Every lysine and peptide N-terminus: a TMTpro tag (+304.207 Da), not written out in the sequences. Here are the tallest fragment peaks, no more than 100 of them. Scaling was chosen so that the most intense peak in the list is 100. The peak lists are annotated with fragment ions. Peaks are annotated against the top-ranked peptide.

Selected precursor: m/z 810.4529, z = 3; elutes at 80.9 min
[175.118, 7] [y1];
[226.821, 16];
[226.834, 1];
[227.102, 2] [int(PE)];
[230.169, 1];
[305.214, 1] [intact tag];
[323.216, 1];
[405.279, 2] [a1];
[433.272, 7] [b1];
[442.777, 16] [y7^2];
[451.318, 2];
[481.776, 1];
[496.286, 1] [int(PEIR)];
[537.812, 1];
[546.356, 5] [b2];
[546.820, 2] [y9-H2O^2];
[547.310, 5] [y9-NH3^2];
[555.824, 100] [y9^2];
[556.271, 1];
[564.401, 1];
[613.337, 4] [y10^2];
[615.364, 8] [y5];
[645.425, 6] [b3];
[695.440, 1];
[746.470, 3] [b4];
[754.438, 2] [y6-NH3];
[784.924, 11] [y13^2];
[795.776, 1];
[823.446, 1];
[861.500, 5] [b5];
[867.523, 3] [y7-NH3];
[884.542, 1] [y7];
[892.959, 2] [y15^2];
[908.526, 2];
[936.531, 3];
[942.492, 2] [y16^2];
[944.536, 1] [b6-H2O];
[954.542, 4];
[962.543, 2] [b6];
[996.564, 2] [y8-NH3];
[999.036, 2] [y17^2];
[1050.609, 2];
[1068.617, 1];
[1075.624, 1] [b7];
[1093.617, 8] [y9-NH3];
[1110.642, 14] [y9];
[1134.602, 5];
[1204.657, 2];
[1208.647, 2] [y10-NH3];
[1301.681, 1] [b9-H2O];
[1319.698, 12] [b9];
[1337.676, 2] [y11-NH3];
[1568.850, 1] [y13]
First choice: QLVTDTLEDPEIRPMVLR
Conf.: 99%
Modified residues: only the fixed ones | Mass error: +2.0 ppm | Bonds covered: 12 of 17 | Protein match: HD-hydrolase domain containing protein (Bd3117, Q6MIN6) | Protein positions: 130-147 | Organism: Bdellovibrio bacteriovorus | Observed mass: 2428.337 Da | Order not shown by the fragments: P10-E11, I12-R13, P14-L17

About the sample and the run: The sample was obtained from Bdellovibrio bacteriovorus HD100. Recorded for this sample: strain: HD100 and K-12 MG1655; material: cell pellet; genotype: wild type; medium: Ca/HEPES buffer. For digestion, trypsin was used. MS instrument: Orbitrap Fusion Lumos.